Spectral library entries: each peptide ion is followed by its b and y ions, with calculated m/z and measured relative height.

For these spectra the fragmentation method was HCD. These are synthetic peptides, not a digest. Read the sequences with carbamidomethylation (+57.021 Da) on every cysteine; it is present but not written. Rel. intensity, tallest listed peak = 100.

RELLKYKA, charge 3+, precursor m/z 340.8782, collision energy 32
<peaks>
218.150:41 "y2"
286.151:100 "b2"
381.213:16 "y3"
399.235:81 "b3"
402.242:9 "b6^2"
509.308:16 "y4"
512.319:24 "b4"
640.414:35 "b5"
</peaks>

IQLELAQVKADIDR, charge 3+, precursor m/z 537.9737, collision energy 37
<peaks>
175.119:54 "y1"
242.150:59 "b2"
290.146:7 "y2"
355.234:4 "b3"
359.198:7 "y6^2"
403.230:53 "y3"
408.732:6 "y7^2"
472.762:8 "y8^2"
484.277:3 "b4"
508.280:45 "y9^2"
518.257:20 "y4"
564.822:36 "y10^2"
589.294:67 "y5"
629.344:25 "y11^2"
668.398:1 "b6"
685.886:28 "y12^2"
717.389:100 "y6"
719.401:2 "b13^2"
749.915:3 "y13^2"
816.457:71 "y7"
944.516:48 "y8"
1015.553:57 "y9"
1128.637:22 "y10"
1257.680:10 "y11"
</peaks>

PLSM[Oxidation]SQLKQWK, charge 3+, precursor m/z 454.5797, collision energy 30
<peaks>
147.113:27 "y1"
211.144:22 "b2"
295.176:1 "y4^2"
298.176:4 "b3"
333.192:25 "y2"
445.212:8 "b4"
459.264:15 "y7^2"
461.251:18 "y3"
515.273:5 "b9^2"
532.244:3 "b5"
532.781:15 "y8^2"
576.298:100 "y9^2"
589.346:26 "y4"
632.840:58 "y10^2"
660.302:6 "b6"
702.430:21 "y5"
773.386:4 "b7"
830.488:7 "y6"
901.481:4 "b8"
917.520:27 "y7"
</peaks>

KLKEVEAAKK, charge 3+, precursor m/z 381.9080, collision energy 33
<peaks>
147.113:100 "y1"
242.186:31 "b2"
275.208:56 "y2"
346.245:31 "y3"
417.282:50 "y4"
451.769:12 "y8^2"
499.324:19 "b4"
508.311:19 "y9^2"
546.325:37 "y5"
645.393:19 "y6"
774.436:37 "y7"
</peaks>

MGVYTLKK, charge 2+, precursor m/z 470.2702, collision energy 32
<peaks>
147.113:14 "y1"
189.069:54 "b2"
275.208:27 "y2"
288.138:19 "b3"
326.705:5 "y5^2"
376.239:5 "y6^2"
388.292:14 "y3"
404.750:10 "y7^2"
489.340:27 "y4"
652.403:68 "y5"
751.471:20 "y6"
808.493:100 "y7"
</peaks>

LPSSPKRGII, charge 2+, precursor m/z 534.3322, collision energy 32
<peaks>
132.102:1 "y1"
211.144:6 "b2"
298.176:2 "b3"
342.232:3 "y6^2"
385.208:2 "b4"
385.748:7 "y7^2"
412.243:6 "b8^2"
429.264:8 "y8^2"
458.309:1 "y4"
468.785:9 "b9^2"
477.790:100 "y9^2"
683.456:18 "y6"
770.488:12 "y7"
857.520:34 "y8"
954.573:12 "y9"
</peaks>

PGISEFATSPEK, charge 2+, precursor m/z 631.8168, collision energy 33
<peaks>
147.113:15 "y1"
155.081:100 "b2"
268.166:28 "b3"
276.155:5 "y2"
355.198:15 "b4"
373.208:56 "y3"
460.240:23 "y4"
484.240:8 "b5"
561.288:14 "y5"
631.309:5 "b6"
632.325:69 "y6"
702.346:3 "b7"
779.393:25 "y7"
803.393:2 "b8"
890.425:5 "b9"
908.436:13 "y8"
995.468:49 "y9"
1108.552:10 "y10"
1165.573:25 "y11"
</peaks>

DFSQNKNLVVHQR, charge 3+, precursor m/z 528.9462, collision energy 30
<peaks>
175.119:7 "y1"
220.622:14 "y3^2"
263.103:17 "b2"
270.156:14 "y4^2"
303.178:14 "y2"
319.690:6 "y5^2"
350.135:3 "b3"
376.232:2 "y6^2"
417.691:7 "b7^2"
433.254:2 "y7^2"
440.236:54 "y3"
474.233:9 "b8^2"
497.301:5 "y8^2"
539.305:100 "y4"
554.323:14 "y9^2"
592.236:2 "b5"
618.352:7 "y10^2"
638.373:39 "y5"
661.868:64 "y11^2"
720.331:8 "b6"
751.457:11 "y6"
834.374:31 "b7"
865.500:13 "y7"
947.458:23 "b8"
993.595:3 "y8"
1046.526:6 "b9"
1107.638:1 "y9"
</peaks>

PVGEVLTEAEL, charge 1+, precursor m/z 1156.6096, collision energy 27
<peaks>
197.128:13 "b2"
254.150:8 "b3"
383.193:74 "b4"
482.261:99 "b5"
562.272:7 "y5"
595.345:100 "b6"
675.356:15 "y6"
696.393:44 "b7"
774.424:6 "y7"
825.435:70 "b8"
896.472:64 "b9"
1025.515:77 "b10"
</peaks>

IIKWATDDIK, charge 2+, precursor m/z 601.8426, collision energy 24
<peaks>
147.113:15 "y1"
227.175:16 "b2"
260.197:39 "y2"
355.270:7 "b3"
375.224:3 "y3"
488.759:100 "y8^2"
541.350:11 "b4"
545.301:22 "y9^2"
591.298:11 "y5"
662.336:25 "y6"
848.415:68 "y7"
943.488:35 "b8"
976.510:46 "y8"
1056.572:7 "b9"
</peaks>

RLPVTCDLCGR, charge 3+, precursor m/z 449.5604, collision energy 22
<peaks>
175.119:3 "y1"
184.126:6 "b3^2"
196.589:3 "y3^2"
232.140:14 "y2"
253.131:9 "y4^2"
270.192:30 "b2"
284.184:19 "b5^2"
310.645:3 "y5^2"
364.200:3 "b6^2"
367.245:4 "b3"
390.660:35 "y6^2"
392.171:65 "y3"
421.713:7 "b7^2"
441.184:24 "y7^2"
466.314:100 "b4"
478.255:5 "b8^2"
505.255:42 "y4"
539.244:4 "y9^2"
567.361:42 "b5"
620.282:84 "y5"
727.392:7 "b6"
780.313:51 "y6"
842.419:31 "b7"
881.360:13 "y7"
955.503:4 "b8"
</peaks>

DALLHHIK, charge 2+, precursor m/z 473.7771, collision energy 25
<peaks>
147.113:32 "y1"
187.071:43 "b2"
260.197:20 "y2"
267.661:4 "y4^2"
300.155:66 "b3"
324.203:14 "y5^2"
344.182:1 "b6^2"
380.745:83 "y6^2"
397.256:35 "y3"
400.724:2 "b7^2"
413.239:10 "b4"
416.264:56 "y7^2"
534.315:92 "y4"
550.298:19 "b5"
647.399:100 "y5"
687.357:38 "b6"
760.483:45 "y6"
800.441:37 "b7"
</peaks>

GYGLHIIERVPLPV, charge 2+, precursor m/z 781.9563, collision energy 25
<peaks>
215.139:79 "y2"
278.114:6 "b3"
328.223:2 "y3"
391.198:3 "b4"
425.276:19 "y4"
520.288:1 "b9^2"
524.344:4 "y5"
528.257:24 "b5"
569.822:12 "b10^2"
586.861:39 "y10^2"
618.348:11 "b11^2"
641.341:28 "b6"
643.403:3 "y11^2"
671.914:11 "y12^2"
674.890:100 "b12^2"
680.445:8 "y6"
723.417:13 "b13^2"
753.446:3 "y13^2"
754.425:11 "b7"
809.488:15 "y7"
883.467:6 "b8"
922.572:42 "y8"
1035.656:26 "y9"
1039.568:5 "b9"
1138.637:25 "b10"
1172.715:11 "y10"
1342.821:2 "y12"
1348.774:31 "b12"
</peaks>

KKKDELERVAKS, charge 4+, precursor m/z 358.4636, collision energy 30
<peaks>
106.050:31 "y1"
129.102:100 "b2^2"
234.145:5 "y2"
257.197:8 "b2"
280.679:3 "y5^2"
343.201:3 "b8^3"
345.201:10 "y6^2"
401.743:8 "y7^2"
434.917:20 "y11^3"
466.264:11 "y8^2"
514.298:4 "b8^2"
523.777:10 "y9^2"
587.825:22 "y10^2"
599.351:11 "b10^2"
802.478:4 "y7"
</peaks>